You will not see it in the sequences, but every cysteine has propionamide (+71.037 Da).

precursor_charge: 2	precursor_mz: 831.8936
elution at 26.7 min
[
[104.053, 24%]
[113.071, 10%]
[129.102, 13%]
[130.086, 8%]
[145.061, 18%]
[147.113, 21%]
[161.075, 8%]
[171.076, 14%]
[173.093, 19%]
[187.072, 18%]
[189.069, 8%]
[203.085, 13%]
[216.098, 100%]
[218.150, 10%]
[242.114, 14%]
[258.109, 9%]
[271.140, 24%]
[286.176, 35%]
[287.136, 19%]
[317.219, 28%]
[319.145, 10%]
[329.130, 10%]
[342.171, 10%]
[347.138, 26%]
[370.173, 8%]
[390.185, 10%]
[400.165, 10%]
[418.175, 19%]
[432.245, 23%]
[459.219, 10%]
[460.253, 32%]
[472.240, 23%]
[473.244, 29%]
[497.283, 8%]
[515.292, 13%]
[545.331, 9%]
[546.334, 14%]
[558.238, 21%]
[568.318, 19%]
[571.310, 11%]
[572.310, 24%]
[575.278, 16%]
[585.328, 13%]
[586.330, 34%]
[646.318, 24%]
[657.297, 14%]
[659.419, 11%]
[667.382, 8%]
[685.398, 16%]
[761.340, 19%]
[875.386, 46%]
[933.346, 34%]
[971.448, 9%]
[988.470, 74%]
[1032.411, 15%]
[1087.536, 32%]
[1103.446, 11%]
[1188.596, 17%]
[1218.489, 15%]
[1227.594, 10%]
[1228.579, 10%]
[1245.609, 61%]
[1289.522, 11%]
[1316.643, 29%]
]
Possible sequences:
1. SGAMAGTVLNDADNQAK | confident
Modified residues: none | Formula: C66H111N21O27S | Theoretical neutral mass: 1661.7679 Da | Precursor mass error: +2.9 ppm | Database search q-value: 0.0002 | Measured neutral mass: 1661.773 Da | Stretches of unproven order: S1-G2, N14-Q15
Assignments:
ion	m/z
b3	216.098
y9	988.470
y12	1245.609
y8	875.386
y10	1087.536
y4	460.253
y13	1316.643
b4	347.138
imm M	104.053
y6	646.318
y1	147.113
b7-H2O	558.238
b5	418.175
y7	761.340
b2	145.061
internal DA	187.072
y11	1188.596
y5	575.278
b8-H2O	657.297
y1-H2O	129.102
internal AM	203.085
y12-H2O	1227.594
b4-H2O	329.130
y12-NH3	1228.579
b5-H2O	400.165
a4	319.145
y2	218.150
y9-NH3	971.448
y1-NH3	130.086

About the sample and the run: Enzyme used for proteolysis: trypsin. Measurements were performed with Q Exactive as the instrument.